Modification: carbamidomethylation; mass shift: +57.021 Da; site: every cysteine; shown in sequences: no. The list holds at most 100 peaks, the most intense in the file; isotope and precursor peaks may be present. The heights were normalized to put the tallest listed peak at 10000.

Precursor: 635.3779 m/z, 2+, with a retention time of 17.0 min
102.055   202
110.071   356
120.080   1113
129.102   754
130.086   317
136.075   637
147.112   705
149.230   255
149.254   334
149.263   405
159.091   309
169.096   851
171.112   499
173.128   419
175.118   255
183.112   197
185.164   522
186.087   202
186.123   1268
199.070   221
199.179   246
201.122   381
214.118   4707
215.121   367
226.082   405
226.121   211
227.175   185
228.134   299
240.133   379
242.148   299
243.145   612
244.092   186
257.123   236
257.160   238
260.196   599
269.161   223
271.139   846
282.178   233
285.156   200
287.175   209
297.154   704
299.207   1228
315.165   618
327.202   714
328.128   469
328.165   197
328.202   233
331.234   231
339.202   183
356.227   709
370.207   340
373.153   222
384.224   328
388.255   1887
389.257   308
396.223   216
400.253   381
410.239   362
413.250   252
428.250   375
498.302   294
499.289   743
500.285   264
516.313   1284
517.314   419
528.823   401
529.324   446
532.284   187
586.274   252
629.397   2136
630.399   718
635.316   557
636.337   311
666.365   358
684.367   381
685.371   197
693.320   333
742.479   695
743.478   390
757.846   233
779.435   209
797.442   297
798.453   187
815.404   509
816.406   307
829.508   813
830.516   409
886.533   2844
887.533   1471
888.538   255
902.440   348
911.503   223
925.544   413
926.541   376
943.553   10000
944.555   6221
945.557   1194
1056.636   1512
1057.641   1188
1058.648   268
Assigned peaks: 147.112 y1; 260.196 y2; 331.234 y3; 388.255 y4; 516.313 y5; 629.397 y6; 742.479 y7; 829.508 y8; 886.533 y9; 943.553 y10; 1056.636 y11; 528.823 y11^2; 214.118 b3; 327.202 b4; 384.224 b5; 129.102 y1-H2O; 130.086 y1-NH3; 499.289 y5-NH3; 925.544 y10-H2O; 186.123 a3; 299.207 a4; 356.227 a5; 171.112 internal IG; 173.128 internal SI-CO; 183.112 internal SI-H2O; 186.087 internal QG; 199.179 internal II-CO; 201.122 internal SI; 227.175 internal II; 228.134 internal IGG; 242.148 internal IQ; 257.123 internal QGA; 315.165 internal IGGS; 370.207 internal IQGA; 215.121 b3+i; 328.202 b4+i; 389.257 y4+i; 517.314 y5+i; 529.324 y11^2+i; 630.399 y6+i; 743.478 y7+i; 830.516 y8+i; 887.533 y9+i; 888.538 y9+2i; 926.541 y10-H2O+i; 944.555 y10+i; 945.557 y10+2i; 1057.641 y11+i; 1058.648 y11+2i
Best match: GGVIGGSIIQGALK
Match confidence: almost certain, 99%
Mods: none; Elemental formula: C56H100N16O17; Calculated monoisotopic mass: 1268.7452 Da; Precursor mass error: -3.1 ppm; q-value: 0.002; Taxon: Methanococcus maripaludis

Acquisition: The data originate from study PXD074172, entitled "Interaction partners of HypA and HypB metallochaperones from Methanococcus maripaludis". The analysed material came from Methanococcus maripaludis. Sample conditions: material: Strep-Tactin affinity-purified protein complexes. Enzyme used for proteolysis: trypsin. Spectra from Orbitrap Fusion Lumos.